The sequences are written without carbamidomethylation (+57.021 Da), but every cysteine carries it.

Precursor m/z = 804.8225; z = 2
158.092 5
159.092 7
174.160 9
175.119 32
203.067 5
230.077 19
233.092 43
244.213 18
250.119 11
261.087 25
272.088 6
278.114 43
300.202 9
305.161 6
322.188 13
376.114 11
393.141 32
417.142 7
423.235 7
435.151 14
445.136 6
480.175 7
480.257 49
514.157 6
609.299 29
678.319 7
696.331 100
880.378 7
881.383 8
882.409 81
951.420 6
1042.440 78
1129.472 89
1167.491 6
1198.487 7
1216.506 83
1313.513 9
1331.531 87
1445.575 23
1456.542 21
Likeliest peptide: YNDSSCWSEGTFR
Match confidence: high, 99%
Runners-up: none found
Chemical formula: C68H93N19O25S
Precursor mass error: -0.4 ppm
From protein: Beta'-coat protein (EHI_118050, C4LYY9)
Species: Entamoeba histolytica
Observed mass: 1607.630 Da
Order not fixed by the main ion series: none
Marked peaks: y6 = 696.331; y9 = 1129.472; y11 = 1331.531; y10 = 1216.506; y7 = 882.409; y8 = 1042.440; y4 = 480.257; b2 = 278.114; y1 = 175.119; b3 = 393.141; y5 = 609.299; b2-NH3 = 261.087; y12 = 1445.575; internal-ND = 230.077; y2 = 322.188; b3-NH3 = 376.114; a2 = 250.119; y11-H2O = 1313.513; y10-H2O = 1198.487; y6-H2O = 678.319; W immonium = 159.092; b4 = 480.175; y3 = 423.235; y2-NH3 = 305.161; internal-DS = 203.067; y1-NH3 = 158.092

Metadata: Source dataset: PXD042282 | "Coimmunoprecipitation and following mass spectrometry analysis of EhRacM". The sample derives from Entamoeba histolytica HM-1:IMSS. The digestion used trypsin. Instrument = Orbitrap Fusion Lumos.